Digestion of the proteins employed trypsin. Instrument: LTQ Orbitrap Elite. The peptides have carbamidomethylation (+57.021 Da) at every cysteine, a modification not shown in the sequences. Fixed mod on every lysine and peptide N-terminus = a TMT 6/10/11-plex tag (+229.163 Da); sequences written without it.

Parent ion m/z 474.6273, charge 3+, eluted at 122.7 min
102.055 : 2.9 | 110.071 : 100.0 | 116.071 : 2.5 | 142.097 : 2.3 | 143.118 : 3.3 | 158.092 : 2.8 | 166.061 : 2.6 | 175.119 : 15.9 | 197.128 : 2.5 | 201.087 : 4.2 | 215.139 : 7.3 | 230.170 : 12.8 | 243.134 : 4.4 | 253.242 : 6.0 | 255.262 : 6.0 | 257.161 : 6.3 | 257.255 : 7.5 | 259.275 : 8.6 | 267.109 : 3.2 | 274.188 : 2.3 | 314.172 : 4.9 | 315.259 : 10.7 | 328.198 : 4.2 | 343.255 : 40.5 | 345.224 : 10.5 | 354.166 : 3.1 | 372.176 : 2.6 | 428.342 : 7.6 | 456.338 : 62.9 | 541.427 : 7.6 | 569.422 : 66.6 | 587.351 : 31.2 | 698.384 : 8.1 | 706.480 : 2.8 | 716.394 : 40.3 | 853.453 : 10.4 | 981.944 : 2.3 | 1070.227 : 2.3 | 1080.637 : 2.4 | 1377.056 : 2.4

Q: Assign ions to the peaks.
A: 102.055: E immonium; 110.071: H immonium; 158.092: y1-NH3; 175.119: y1; 201.087: internal EA; 215.139: internal EI-CO; 230.170: cleaved tag; 243.134: internal EI; 257.161: y2-NH3; 267.109: internal HE; 274.188: y2; 314.172: internal IEA; 315.259: a1; 328.198: y3-NH3; 343.255: b1; 345.224: y3; 354.166: internal EIE-H2O; 372.176: internal EIE; 428.342: a2; 456.338: b2; 541.427: a3; 569.422: b3; 587.351: y5; 698.384: y6-H2O; 706.480: b4; 716.394: y6; 853.453: y7

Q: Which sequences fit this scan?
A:
#1 IILHEIEAVR (prob. 0.99)

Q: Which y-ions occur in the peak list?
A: y1, y2, y3, y5, y6 and y7.

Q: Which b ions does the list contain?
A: b1, b2, b3 and b4.